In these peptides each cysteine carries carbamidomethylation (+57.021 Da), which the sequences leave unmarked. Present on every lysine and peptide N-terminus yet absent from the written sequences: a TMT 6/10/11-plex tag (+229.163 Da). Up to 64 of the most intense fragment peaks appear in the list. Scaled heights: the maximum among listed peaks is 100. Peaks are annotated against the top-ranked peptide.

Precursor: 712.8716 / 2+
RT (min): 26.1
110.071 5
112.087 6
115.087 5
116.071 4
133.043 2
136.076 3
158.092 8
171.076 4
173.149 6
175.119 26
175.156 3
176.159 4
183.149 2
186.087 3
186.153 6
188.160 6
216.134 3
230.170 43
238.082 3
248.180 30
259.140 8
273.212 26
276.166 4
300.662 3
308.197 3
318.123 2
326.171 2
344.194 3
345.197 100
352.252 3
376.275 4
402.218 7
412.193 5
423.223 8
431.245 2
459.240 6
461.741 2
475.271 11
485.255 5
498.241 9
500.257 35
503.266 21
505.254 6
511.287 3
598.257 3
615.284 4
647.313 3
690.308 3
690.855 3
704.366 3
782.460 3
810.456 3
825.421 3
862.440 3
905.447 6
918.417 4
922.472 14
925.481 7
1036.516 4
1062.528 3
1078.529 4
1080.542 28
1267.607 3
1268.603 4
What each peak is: 110.07 is imm. H, 112.09 is imm. R-NH3, 158.09 is y_1-NH3, 175.12 is y_1, 230.17 is tag ion, 259.14 is y_2-NH3, 276.17 is y_2, 308.20 is PPI internal, 326.17 is PID internal, 345.20 is b_1, 402.22 is b_2, 412.19 is y_3-NH3, 423.22 is PPID internal, 461.74 is y_8^2, 475.27 is a_3, 485.26 is b_3-H2O, 500.26 is y_4, 503.27 is b_3, 598.26 is y_5-NH3, 615.28 is y_5, 647.31 is PPIDAH(ox) internal, 782.46 is a_6, 810.46 is b_6, 825.42 is y_7, 905.45 is y_8-NH3, 922.47 is y_8, 925.48 is b_7, 1062.53 is y_10-H2O, 1080.54 is y_10
First choice: DGTPPIDAH(ox)TR
Probability: 0.75
Measured neutral mass: 1423.729 Da

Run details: Source organism: Homo sapiens. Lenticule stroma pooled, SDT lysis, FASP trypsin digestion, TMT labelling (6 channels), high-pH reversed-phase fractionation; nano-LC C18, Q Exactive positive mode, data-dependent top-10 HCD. Conditions of this sample: run type: fraction series; material: corneal stroma tissue (surgical lenticule); clinical group: myopia; tmt channels: low myopia (3 pools) and high myopia (3 pools); fraction: fraction 2. Proteolysis: trypsin. How were the spectra acquired? On Q Exactive, using HCD.